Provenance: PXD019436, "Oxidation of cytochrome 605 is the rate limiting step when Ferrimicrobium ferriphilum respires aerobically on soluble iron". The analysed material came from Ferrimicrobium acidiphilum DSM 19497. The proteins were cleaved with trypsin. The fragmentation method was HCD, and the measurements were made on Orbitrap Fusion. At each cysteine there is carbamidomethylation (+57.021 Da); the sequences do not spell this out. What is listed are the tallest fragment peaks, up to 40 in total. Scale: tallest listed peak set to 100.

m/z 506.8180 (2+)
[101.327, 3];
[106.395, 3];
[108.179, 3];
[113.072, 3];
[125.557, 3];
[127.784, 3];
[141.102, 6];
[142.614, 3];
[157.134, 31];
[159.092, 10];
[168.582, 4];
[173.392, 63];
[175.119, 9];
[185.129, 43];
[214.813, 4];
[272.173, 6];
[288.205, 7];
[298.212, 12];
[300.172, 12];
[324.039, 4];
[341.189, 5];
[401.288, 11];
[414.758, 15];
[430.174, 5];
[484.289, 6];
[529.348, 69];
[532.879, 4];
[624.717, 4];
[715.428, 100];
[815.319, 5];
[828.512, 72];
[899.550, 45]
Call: LALWQILR
Chance of being right: 99%
Other candidates: none
PTMs: none
Molecular formula: C49H81N13O10
Precursor error: -1.5 ppm
Explained intensity: 77%
Cleavages seen: 7 of 7
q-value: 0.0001
Source protein: Daunorubicin/doxorubicin resistance ATP-binding protein DrrA (drrA2, A0A0D8FUL0)
Residues: 181-188
Taxon: Ferrimicrobium acidiphilum
Ions assigned: 157.13 a2, 159.09 imm W, 175.12 y1, 185.13 b2, 288.21 y2, 298.21 b3, 300.17 internal LW, 401.29 y3, 414.76 y6^2+, 484.29 b4, 529.35 y4, 715.43 y5, 828.51 y6, 899.55 y7